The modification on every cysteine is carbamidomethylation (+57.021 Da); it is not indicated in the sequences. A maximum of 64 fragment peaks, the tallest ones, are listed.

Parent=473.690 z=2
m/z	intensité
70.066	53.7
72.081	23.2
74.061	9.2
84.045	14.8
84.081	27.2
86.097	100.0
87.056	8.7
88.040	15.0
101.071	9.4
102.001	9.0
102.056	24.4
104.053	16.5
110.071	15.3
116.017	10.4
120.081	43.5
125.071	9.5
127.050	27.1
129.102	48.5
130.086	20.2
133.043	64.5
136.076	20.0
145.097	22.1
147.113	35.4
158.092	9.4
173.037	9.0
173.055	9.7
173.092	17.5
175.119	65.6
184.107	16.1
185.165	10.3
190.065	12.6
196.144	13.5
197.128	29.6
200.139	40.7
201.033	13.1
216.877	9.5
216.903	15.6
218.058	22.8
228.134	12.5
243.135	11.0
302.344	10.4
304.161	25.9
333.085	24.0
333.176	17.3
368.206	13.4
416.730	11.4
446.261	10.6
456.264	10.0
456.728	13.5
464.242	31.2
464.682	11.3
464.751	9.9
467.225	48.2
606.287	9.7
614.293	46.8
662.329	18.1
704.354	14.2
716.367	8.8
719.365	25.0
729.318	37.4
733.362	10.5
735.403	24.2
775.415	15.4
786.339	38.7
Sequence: CGDFYER, very high
PTMs: only the fixed ones
Theoretical neutral mass: 945.3651 Da
Explained intensity: 37%
Cleavages seen: 6 of 6
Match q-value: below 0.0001
Neutral mass: 945.365 Da
Residues whose order the peaks leave open: none
Identified fragments: 175.119 is y1, 133.043 is a1, 467.225 is y3, 614.293 is y4, 120.081 is imm F, 786.339 is y6, 729.318 is y5, 304.161 is y2, 102.056 is imm E, 333.085 is b3, 218.058 is b2, 136.076 is imm Y, 88.040 is imm D, 84.045 is imm E-H2O, 190.065 is a2, 464.682 is p-H2O(2+), 158.092 is y1-NH3

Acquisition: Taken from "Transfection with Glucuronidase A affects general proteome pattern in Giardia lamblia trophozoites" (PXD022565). This sample is of Giardia duodenalis assemblage B origin. Protease used: trypsin. Instrument: Q Exactive HF (fragmentation by HCD).